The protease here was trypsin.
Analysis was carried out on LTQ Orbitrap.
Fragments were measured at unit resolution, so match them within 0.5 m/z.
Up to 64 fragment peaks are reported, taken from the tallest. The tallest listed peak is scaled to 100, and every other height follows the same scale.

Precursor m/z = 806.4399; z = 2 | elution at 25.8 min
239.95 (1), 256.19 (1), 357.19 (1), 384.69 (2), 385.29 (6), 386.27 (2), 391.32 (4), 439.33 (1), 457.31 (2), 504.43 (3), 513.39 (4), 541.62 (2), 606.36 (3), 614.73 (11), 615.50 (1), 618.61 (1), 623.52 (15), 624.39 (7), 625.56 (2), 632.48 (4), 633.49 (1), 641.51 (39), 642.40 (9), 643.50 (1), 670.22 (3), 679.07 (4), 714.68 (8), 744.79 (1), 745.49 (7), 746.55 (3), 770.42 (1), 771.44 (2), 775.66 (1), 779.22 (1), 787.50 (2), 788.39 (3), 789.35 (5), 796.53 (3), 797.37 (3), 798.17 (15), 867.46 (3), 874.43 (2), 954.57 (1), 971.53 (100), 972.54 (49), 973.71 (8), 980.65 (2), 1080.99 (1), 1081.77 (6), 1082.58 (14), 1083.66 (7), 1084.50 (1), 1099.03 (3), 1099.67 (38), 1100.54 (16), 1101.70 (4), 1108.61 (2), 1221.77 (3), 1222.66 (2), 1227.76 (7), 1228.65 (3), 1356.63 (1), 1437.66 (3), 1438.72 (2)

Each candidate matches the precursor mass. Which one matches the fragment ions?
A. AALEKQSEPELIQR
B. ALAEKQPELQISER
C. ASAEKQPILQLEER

B = ALAEKQPELQISER. Matched ions (b and y): 13 for A, 21 for B and 3 for C.

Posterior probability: 99%
Peak annotations: 385.29 (b4) | 386.27 (b4 13C) | 391.32 (y3) | 504.43 (y4) | 513.39 (b5) | 614.73 (y10++) | 623.52 (b6-H2O) | 632.48 (y5) | 633.49 (y5 13C) | 641.51 (b6) | 642.40 (b6 13C) | 679.07 (y11++) | 714.68 (y12++) | 745.49 (y6) | 746.55 (y6 13C) | 867.46 (b8) | 971.53 (y8) | 972.54 (y8 13C) | 980.65 (b9) | 1081.77 (y9-H2O) | 1082.58 (y9-NH3) | 1083.66 (y9-NH3 13C) | 1099.67 (y9) | 1100.54 (y9 13C) | 1221.77 (b11) | 1222.66 (b11 13C) | 1227.76 (y10) | 1228.65 (y10 13C)